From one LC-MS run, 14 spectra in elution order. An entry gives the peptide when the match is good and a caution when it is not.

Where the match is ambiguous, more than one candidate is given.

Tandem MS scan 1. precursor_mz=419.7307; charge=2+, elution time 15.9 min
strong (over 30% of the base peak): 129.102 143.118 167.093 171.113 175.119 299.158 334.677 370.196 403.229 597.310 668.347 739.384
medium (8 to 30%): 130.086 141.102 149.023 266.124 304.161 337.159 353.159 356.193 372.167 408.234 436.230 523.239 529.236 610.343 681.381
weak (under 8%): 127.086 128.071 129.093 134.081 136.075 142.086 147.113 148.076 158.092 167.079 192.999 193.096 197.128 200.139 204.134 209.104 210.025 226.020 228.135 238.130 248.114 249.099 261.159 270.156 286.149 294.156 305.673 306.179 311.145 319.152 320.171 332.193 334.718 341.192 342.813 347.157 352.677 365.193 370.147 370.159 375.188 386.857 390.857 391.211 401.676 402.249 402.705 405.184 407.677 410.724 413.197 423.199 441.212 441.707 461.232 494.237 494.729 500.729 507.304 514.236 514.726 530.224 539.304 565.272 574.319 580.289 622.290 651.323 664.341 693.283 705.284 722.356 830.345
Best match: LGAH(+57.02)LDR 0.75 or another sequence or form 0.25
Neutral mass: 837.447 Da
Ions assigned:
143.118	a2
158.092	y1-NH3
171.113	b2
175.119	y1
238.130	int AH(+57.02)-CO
266.124	int AH(+57.02)
299.158	y4++
334.677	y5++
403.229	y3
408.234	a4
410.724	prec-H2O++
423.199	int H(+57.02)LD
436.230	b4
494.237	int AH(+57.02)LD
580.289	y4-NH3
597.310	y4
651.323	y5-NH3
664.341	b6
668.347	y5

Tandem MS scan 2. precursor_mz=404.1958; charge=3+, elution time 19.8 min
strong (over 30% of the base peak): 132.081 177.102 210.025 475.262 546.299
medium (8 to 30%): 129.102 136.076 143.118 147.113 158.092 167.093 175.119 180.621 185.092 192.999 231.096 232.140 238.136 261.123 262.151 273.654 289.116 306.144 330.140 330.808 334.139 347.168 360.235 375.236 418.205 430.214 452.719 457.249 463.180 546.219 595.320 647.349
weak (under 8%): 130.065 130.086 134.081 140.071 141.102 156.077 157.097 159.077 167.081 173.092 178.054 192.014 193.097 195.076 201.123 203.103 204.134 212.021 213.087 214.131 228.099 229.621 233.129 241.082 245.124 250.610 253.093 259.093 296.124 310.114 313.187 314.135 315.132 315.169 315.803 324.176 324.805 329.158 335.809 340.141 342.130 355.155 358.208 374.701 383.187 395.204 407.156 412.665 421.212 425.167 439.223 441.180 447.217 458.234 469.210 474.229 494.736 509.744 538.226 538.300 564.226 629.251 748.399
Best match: (+57.02)-FEETTADGRK 0.70 or another sequence or form 0.30
Neutral mass: 1209.566 Da
Ions assigned:
129.102	y1-H2O
130.086	y1-NH3
147.113	y1
173.092	int TA
177.102	a1
180.621	y3++
185.092	int TT-H2O
203.103	int TT
213.087	int ET-H2O
214.131	int GR
229.621	y4-NH3++
231.096	int ET
238.136	y4++
241.082	int EE-H2O
259.093	int EE
273.654	y5++
306.144	a2
315.169	y6-H2O++
324.176	y6++
329.158	int DGR
334.139	b2
360.235	y3
374.701	y7++
430.214	y8-H2O++
439.223	y8++
457.249	y4-H2O
458.234	y4-NH3
463.180	b3
475.262	y4
494.736	y9-H2O++
546.219	b4-H2O
546.299	y5
564.226	b4
647.349	y6
748.399	y7

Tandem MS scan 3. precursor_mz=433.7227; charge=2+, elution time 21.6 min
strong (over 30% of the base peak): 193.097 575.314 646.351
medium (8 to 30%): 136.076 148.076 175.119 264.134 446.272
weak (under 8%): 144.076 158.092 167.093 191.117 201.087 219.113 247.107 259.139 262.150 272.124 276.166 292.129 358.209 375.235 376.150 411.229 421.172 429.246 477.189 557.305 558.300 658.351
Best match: (+57.02)-YAEAVTR 0.85 or another sequence or form 0.15
Elemental formula: C37H59N11O13 | Calculated mass: 865.4294 Da | Precursor mass error: +1.7 ppm | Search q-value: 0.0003 | Neutral mass: 865.431 Da
Ions assigned:
136.076	imm Y
158.092	y1-NH3
175.119	y1
193.097	a1
201.087	int AE
259.139	y2-NH3
264.134	a2
272.124	int AEA
276.166	y2
292.129	b2
358.209	y3-NH3
375.235	y3
421.172	b3
429.246	y4-NH3
446.272	y4
557.305	y5-H2O
575.314	y5
646.351	y6

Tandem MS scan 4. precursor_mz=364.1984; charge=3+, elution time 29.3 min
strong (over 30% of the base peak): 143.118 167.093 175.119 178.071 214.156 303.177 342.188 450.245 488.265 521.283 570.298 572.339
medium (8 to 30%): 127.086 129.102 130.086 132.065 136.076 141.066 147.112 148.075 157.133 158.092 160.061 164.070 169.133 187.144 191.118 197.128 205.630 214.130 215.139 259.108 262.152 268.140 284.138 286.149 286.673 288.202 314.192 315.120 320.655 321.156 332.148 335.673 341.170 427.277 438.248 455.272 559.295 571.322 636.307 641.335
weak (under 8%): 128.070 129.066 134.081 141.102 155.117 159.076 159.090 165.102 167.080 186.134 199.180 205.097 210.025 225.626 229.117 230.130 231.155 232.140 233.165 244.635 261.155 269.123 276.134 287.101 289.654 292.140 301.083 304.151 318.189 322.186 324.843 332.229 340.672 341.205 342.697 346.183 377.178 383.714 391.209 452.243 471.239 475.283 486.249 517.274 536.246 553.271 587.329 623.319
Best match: (+57.02)-RQLDAFQR 0.85 or another sequence or form 0.15
Elemental formula: C46H75N17O14 | Calculated mass: 1089.5679 Da | Precursor mass error: +5.0 ppm | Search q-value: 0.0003 | Neutral mass: 1089.573 Da
Ions assigned:
158.092	y1-NH3
175.119	y1
186.134	a1
214.130	b1
225.626	y3++
286.149	y2-NH3
303.177	y2
314.192	a2
342.188	b2
427.277	a3
438.248	b3-NH3
450.245	y3
455.272	b3
521.283	y4
553.271	b4-NH3
570.298	b4
623.319	b5-H2O
636.307	y5
641.335	b5

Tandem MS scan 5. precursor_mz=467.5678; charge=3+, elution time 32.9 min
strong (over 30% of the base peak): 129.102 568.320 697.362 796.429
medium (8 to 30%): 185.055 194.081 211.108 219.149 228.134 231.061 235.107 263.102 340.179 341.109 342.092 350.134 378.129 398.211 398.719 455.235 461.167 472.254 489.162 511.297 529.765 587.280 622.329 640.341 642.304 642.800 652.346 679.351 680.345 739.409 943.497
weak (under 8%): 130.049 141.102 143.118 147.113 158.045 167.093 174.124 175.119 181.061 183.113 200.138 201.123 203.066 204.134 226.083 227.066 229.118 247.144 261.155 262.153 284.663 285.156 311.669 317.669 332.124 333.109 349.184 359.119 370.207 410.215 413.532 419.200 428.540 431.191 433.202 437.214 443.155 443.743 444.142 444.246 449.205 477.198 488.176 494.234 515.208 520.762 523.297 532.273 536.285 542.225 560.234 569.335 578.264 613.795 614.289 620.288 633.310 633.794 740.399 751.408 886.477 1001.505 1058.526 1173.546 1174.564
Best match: TM(+15.99)ENLVELH(+57.02)NK 0.75 or another sequence or form 0.25
Neutral mass: 1399.682 Da
Ions assigned:
129.102	y1-H2O
147.113	y1
261.155	y2
284.663	y4++
340.179	y5-H2O++
349.184	y5++
350.134	a3
378.129	b3
398.719	y6++
419.200	int ELH(+57.02)-H2O
437.214	int ELH(+57.02)
455.235	y3
536.285	int VELH(+57.02)
568.320	y4
679.351	y5-H2O
697.362	y5
796.429	y6

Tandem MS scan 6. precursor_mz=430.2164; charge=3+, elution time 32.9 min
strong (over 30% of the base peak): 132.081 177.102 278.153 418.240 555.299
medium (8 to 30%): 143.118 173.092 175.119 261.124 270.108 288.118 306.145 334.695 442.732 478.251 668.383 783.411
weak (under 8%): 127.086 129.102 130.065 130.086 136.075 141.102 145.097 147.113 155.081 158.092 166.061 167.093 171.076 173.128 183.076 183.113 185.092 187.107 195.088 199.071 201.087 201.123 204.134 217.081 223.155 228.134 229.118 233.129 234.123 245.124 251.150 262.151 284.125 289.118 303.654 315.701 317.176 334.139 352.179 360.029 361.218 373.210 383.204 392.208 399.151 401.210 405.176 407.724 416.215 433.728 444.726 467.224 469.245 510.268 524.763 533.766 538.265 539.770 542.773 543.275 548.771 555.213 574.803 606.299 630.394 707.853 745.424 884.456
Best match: (+57.02)-FEATDLHGVSR 0.85 or another sequence or form 0.15
Elemental formula: C55H85N17O19 | Calculated mass: 1287.6208 Da | Precursor mass error: +5.1 ppm | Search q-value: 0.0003 | Neutral mass: 1287.627 Da
Ions assigned:
145.097	int AT-CO
155.081	int AT-H2O
158.092	y1-NH3
167.093	int HG-CO
173.092	int AT
175.119	y1
177.102	a1
183.076	int EA-H2O
187.107	int VS
195.088	int HG
199.071	int TD-H2O
201.087	int EA
201.123	int DL-CO
217.081	int TD
223.155	int LH-CO
229.118	int DL
245.124	y2-NH3
251.150	int LH
262.151	y2
270.108	int ATD-H2O
278.153	y5++
288.118	int ATD
306.145	a2
334.139	b2
334.695	y6++
361.218	y3
383.204	y7-H2O++
392.208	y7++
401.210	y4-NH3
405.176	b3
418.240	y4
433.728	y8-H2O++
442.732	y8++
467.224	int TDLH
469.245	y9-H2O++
478.251	y9++
533.766	y10-H2O++
542.773	y10++
543.275	y10++ isotope
555.299	y5
668.383	y6
783.411	y7
884.456	y8

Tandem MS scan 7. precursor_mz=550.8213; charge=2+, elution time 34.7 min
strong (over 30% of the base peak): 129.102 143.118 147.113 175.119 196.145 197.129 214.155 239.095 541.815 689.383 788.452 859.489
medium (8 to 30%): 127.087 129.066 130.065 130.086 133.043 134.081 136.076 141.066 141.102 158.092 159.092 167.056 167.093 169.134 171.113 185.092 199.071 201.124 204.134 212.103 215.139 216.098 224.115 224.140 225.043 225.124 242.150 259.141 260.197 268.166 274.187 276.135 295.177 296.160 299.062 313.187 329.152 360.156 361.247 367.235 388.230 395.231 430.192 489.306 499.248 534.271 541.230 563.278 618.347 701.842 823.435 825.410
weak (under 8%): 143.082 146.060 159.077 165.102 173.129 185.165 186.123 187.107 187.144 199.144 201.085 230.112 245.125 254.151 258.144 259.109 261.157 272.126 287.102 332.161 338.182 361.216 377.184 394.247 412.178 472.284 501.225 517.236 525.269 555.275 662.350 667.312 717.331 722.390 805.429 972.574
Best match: QLAVAQ(+0.98)QTLK 0.95
Elemental formula: C48H85N13O16 | Calculated mass: 1099.6237 Da | Precursor mass error: +3.9 ppm | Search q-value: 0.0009 | Neutral mass: 1099.628 Da
Ions assigned:
129.102	y1-H2O
130.086	y1-NH3
147.113	y1
214.155	a2
224.140	b2-H2O
225.124	b2-NH3
242.150	b2
260.197	y2
295.177	b3-H2O
296.160	b3-NH3
313.187	b3
361.247	y3
394.247	b4-H2O
395.231	b4-NH3
430.192	int AQ(+0.98)QT
489.306	y4
541.815	prec-H2O++
618.347	y5
689.383	y6
722.390	b7-H2O
788.452	y7
823.435	b8-H2O
859.489	y8
972.574	y9

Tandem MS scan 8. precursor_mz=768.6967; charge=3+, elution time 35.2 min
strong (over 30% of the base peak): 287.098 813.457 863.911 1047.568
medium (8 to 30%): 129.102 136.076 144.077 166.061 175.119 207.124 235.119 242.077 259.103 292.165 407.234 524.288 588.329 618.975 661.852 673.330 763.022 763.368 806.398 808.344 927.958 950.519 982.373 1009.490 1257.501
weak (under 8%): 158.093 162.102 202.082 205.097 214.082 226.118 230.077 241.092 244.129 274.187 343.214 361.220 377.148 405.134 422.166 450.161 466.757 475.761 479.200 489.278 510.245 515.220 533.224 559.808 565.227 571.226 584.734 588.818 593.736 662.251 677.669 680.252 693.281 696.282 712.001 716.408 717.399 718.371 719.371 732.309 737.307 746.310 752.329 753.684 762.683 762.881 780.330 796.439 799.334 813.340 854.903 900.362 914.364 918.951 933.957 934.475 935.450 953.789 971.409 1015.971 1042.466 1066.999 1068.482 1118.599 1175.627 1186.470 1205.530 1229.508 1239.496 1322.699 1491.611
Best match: unknown
Neutral mass: 2303.068 Da

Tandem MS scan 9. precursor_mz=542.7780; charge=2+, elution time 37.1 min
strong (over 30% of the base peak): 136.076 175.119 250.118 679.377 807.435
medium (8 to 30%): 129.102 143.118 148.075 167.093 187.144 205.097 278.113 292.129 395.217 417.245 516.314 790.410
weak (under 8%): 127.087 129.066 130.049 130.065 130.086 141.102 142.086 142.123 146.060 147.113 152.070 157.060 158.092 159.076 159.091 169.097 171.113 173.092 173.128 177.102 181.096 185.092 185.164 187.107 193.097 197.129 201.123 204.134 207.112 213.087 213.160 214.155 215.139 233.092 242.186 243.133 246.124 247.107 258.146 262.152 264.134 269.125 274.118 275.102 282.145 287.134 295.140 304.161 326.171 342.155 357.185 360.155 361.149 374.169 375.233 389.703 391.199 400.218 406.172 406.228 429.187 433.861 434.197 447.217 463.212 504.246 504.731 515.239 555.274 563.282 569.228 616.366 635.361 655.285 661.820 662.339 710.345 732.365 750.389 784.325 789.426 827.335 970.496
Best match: (+57.02)-GYQYVLER 0.85 or another sequence or form 0.15
Elemental formula: C49H73N13O15 | Calculated mass: 1083.5349 Da | Precursor mass error: +6.0 ppm | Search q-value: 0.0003 | Neutral mass: 1083.541 Da
Ions assigned:
136.076	imm Y
158.092	y1-NH3
175.119	y1
185.164	int VL-CO
213.160	int VL
215.139	int LE-CO
243.133	int LE
250.118	a2
264.134	int YQ-CO
278.113	b2
287.134	y2-NH3
292.129	int YQ
304.161	y2
391.199	int QYV
395.217	y6-H2O++
400.218	y3-NH3
406.172	b3
417.245	y3
516.314	y4
679.377	y5
789.426	y6-H2O
790.410	y6-NH3
807.435	y6
970.496	y7

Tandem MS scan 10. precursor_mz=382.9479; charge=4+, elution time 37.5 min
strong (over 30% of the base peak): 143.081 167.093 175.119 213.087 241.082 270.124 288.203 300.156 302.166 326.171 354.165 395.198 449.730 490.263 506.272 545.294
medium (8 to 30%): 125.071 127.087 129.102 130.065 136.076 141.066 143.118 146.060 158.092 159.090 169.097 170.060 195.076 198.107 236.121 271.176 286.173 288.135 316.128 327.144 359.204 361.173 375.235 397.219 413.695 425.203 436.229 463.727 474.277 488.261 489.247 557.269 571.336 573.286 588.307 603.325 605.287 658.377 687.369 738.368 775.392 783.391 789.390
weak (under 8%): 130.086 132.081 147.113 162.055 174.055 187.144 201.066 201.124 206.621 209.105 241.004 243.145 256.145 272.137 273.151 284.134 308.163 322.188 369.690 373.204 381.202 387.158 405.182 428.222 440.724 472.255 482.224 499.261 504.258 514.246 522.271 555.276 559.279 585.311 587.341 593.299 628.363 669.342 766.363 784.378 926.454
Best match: none found
Neutral mass: 1527.762 Da

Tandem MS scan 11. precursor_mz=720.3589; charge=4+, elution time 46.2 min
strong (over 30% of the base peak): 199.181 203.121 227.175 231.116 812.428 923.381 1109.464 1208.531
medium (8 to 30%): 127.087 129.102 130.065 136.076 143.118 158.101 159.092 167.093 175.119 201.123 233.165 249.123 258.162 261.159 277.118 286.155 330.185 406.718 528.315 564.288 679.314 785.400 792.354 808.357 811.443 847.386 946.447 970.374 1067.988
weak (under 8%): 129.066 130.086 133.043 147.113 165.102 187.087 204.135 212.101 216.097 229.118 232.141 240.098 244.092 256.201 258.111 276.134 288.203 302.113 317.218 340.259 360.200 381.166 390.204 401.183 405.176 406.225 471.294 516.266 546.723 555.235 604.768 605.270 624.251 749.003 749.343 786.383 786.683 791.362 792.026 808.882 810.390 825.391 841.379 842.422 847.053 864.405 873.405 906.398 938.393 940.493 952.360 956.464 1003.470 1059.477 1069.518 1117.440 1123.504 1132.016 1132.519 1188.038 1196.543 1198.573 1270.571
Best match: unknown
Neutral mass: 2877.406 Da

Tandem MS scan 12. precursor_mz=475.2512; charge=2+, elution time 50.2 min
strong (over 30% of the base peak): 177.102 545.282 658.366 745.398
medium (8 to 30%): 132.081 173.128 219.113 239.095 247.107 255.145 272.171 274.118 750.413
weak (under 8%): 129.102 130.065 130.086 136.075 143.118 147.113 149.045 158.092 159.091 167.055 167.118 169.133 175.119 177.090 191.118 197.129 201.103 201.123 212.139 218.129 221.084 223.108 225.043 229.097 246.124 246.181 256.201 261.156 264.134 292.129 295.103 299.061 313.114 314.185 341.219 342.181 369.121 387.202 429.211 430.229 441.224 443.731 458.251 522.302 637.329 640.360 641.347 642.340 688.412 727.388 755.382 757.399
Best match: (+57.02)-FSLSWPR 0.85 or another sequence or form 0.15
Elemental formula: C45H64N12O11 | Calculated mass: 948.4818 Da | Precursor mass error: +6.4 ppm | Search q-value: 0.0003 | Neutral mass: 948.488 Da
Ions assigned:
158.092	y1-NH3
159.091	imm W
173.128	int SL-CO
175.119	y1
177.102	a1
201.123	int SL
255.145	y2-NH3
264.134	a2
272.171	y2
274.118	b2-H2O
292.129	b2
387.202	b3-H2O
441.224	y3-NH3
458.251	y3
545.282	y4
640.360	y5-H2O
658.366	y5
727.388	y6-H2O
745.398	y6

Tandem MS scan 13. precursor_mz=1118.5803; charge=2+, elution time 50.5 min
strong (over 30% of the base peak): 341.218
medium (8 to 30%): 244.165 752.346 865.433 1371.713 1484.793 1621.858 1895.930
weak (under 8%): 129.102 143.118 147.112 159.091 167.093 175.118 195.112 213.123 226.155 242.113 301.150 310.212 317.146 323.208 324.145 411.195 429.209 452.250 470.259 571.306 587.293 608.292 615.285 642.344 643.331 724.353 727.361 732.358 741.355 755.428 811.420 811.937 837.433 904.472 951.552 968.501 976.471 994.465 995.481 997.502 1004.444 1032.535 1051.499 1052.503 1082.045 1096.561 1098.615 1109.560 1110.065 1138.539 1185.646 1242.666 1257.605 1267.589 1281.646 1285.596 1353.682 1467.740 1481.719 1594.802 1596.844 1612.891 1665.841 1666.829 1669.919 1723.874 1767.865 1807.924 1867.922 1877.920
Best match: (+57.02)-DKQWHLEGSFPVLATEPPK 0.80 or D(+57.02)KQWHLEGSFPVLATEPPK 0.05 or another sequence or form 0.15
The fragments leave the site open.
Neutral mass: 2235.146 Da
Ions assigned, taking the likeliest candidate:
129.102	y1-H2O
147.112	y1
159.091	imm W
195.112	int PP
226.155	y2-H2O
244.165	y2
301.150	b2
310.212	int PVL
323.208	y3-H2O
324.145	int WH
341.218	y3
411.195	b3-H2O
429.209	b3
452.250	y4-H2O
470.259	y4
571.306	y5
587.293	a4
615.285	b4
642.344	y6
724.353	a5
732.358	b12-H2O++
741.355	b12++
752.346	b5
755.428	y7
811.420	y15++
837.433	a6
865.433	b6
904.472	y16++
951.552	y9
968.501	y17++
976.471	b7-H2O
994.465	b7
1032.535	y18++
1051.499	b8
1052.503	b8 isotope
1098.615	y10
1109.560	prec-H2O++
1110.065	prec-NH3++
1138.539	b9
1185.646	y11
1242.666	y12
1257.605	a10
1267.589	b10-H2O
1285.596	b10
1353.682	y13-H2O
1371.713	y13
1481.719	b12
1484.793	y14
1594.802	b13
1621.858	y15
1665.841	b14
1807.924	y16
1867.922	a16
1877.920	b16-H2O
1895.930	b16

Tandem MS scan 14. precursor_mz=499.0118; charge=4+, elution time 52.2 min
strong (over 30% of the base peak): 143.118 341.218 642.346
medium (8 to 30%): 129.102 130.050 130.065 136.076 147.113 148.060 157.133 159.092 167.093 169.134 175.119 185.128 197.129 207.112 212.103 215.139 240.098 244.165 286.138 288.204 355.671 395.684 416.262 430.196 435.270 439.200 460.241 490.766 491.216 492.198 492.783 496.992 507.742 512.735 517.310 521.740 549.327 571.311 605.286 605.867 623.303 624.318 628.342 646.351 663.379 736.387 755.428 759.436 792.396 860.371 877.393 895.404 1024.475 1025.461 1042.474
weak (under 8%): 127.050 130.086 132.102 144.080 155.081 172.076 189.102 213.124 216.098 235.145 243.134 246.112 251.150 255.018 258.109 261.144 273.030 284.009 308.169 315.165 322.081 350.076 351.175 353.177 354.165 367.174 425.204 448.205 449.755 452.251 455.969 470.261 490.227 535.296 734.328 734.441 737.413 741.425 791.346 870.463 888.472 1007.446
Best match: QWH(+57.02)LEGSFPVLATEPPK 0.60 or (+57.02)-QWHLEGSFPVLATEPPK 0.10 or another sequence or form 0.30
The fragments leave the site open.
Neutral mass: 1992.018 Da
Ions assigned, taking the likeliest candidate:
129.102	y1-H2O
130.086	y1-NH3
147.113	y1
159.092	imm W
244.165	y2
246.112	b3-H2O++
341.218	y3
367.174	b5-H2O++
395.684	b6-H2O++
425.204	int TEPP
439.200	b7-H2O++
448.205	b7++
452.251	y4-H2O
470.261	y4
491.216	b3-H2O
492.198	b3-NH3
512.735	b8-H2O++
521.740	b8++
571.311	y5
605.286	b4-NH3
642.346	y6
734.328	b5-NH3
737.413	y7-H2O
755.428	y7
791.346	b6-NH3
877.393	b7-H2O
895.404	b7
1042.474	b8

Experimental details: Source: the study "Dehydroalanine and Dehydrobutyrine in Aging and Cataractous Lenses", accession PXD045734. Species: Homo sapiens. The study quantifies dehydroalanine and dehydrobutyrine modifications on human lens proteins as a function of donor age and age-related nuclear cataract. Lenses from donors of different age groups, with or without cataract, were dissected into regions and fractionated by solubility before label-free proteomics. The sample: material: lens fiber cells; extract: urea-insoluble fraction; lens region: cortex. The sample was digested using trypsin. Precursors were fragmented using HCD; instrument: Q Exactive.